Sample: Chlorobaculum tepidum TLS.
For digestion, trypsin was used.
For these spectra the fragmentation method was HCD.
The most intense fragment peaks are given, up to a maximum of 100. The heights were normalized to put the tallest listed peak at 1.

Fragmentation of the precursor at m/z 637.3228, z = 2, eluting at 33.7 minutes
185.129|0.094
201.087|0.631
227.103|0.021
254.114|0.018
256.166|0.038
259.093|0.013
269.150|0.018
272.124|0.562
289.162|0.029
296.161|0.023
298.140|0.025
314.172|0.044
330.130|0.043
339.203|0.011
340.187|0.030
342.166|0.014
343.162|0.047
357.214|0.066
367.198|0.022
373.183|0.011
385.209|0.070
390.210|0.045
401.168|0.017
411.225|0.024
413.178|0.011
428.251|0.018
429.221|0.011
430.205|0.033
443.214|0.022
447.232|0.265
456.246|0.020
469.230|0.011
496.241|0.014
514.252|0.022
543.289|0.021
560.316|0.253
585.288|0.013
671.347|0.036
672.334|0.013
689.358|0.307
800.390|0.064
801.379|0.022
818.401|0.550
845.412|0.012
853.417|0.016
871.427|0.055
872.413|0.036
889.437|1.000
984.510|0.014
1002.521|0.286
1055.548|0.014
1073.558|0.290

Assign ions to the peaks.
289.162 y2 | 390.210 y3 | 447.232 y4 | 560.316 y5 | 689.358 y6 | 818.401 y7 | 889.437 y8 | 1002.521 y9 | 1073.558 y10 | 201.087 b2 | 272.124 b3 | 385.209 b4 | 456.246 b5 | 585.288 b6 | 373.183 y3-NH3 | 429.221 y4-H2O | 430.205 y4-NH3 | 543.289 y5-NH3 | 671.347 y6-H2O | 672.334 y6-NH3 | 800.390 y7-H2O | 801.379 y7-NH3 | 871.427 y8-H2O | 872.413 y8-NH3 | 984.510 y9-H2O | 1055.548 y10-H2O | 254.114 b3-H2O | 367.198 b4-H2O | 357.214 a4 | 428.251 a5 | 185.129 int. AL | 256.166 int. ALA | 259.093 int. EE | 296.161 int. EAL-H2O | 314.172 int. EAL | 330.130 int. AEE | 443.214 int. LAEE

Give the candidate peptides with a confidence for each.
AEALAEELGTNR - almost certain

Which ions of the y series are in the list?
y2, y3, y4, y5, y6, y7, y8, y9 and y10.

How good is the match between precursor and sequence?
m/z calculated: 637.3228. Resulting error: 0.0 ppm.

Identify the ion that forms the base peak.
The m/z 889.437 peak is y8, meaning the last 8 residues (AEELGTNR), charge 1+.

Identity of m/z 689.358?
mz=689.358; ion=y6; description=the last 6 residues (ELGTNR), charge 1+